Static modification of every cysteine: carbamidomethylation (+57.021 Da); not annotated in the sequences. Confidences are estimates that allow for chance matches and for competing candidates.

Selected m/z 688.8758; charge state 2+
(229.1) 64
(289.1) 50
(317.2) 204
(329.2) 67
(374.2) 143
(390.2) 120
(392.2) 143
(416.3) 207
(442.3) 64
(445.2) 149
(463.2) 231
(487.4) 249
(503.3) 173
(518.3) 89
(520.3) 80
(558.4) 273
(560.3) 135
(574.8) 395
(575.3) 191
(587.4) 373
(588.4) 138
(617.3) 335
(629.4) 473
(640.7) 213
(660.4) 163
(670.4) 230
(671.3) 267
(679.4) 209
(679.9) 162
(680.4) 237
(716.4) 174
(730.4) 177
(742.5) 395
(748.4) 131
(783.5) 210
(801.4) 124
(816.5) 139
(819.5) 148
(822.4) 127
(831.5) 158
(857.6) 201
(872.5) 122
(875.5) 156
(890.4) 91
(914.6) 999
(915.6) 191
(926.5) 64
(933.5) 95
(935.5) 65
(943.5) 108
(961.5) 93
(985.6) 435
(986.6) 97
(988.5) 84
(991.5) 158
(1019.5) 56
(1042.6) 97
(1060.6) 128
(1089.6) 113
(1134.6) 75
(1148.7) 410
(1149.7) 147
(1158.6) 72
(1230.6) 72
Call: EVYAGDIAAAVGLK (0.99)
Modifications: none | Calculated monoisotopic mass: 1375.7347 Da | Precursor error: +1.7 ppm | Matched intensity: 63% | Species: Acidithiobacillus caldus | Precursor neutral mass: 1375.737 Da
Fragment annotation:
* 229.1 = b2
* 317.2 = y3
* 374.2 = b3-H2O
* 392.2 = b3
* 416.3 = y4
* 445.2 = b4-H2O
* 463.2 = b4
* 487.4 = y5
* 520.3 = b5
* 558.4 = y6
* 574.8 = y12²⁺
* 617.3 = b6-H2O
* 629.4 = y7
* 679.9 = precursor-H2O²⁺
* 730.4 = b7-H2O
* 742.5 = y8
* 748.4 = b7
* 801.4 = b8-H2O
* 819.5 = b8
* 857.6 = y9
* 872.5 = b9-H2O
* 890.4 = b9
* 914.6 = y10
* 915.6 = y10 M+1
* 943.5 = b10-H2O
* 961.5 = b10
* 985.6 = y11
* 986.6 = y11 M+1
* 1042.6 = b11-H2O
* 1060.6 = b11
* 1089.6 = a12
* 1148.7 = y12
* 1149.7 = y12 M+1
* 1230.6 = b13

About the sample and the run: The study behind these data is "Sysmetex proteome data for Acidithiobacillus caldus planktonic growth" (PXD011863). The material is from Acidithiobacillus caldus. Part of a biomining project studying planktonic and mineral-attached (biofilm) cells of acidophilic bacteria during chalcopyrite bioleaching, alone or in combinations and inoculation orders. This dataset holds proteomes of planktonic Acidithiobacillus caldus cells. Protein digestion was performed with trypsin. Recorded on LTQ Orbitrap Elite. Expect fragment mass errors of up to 0.5 m/z.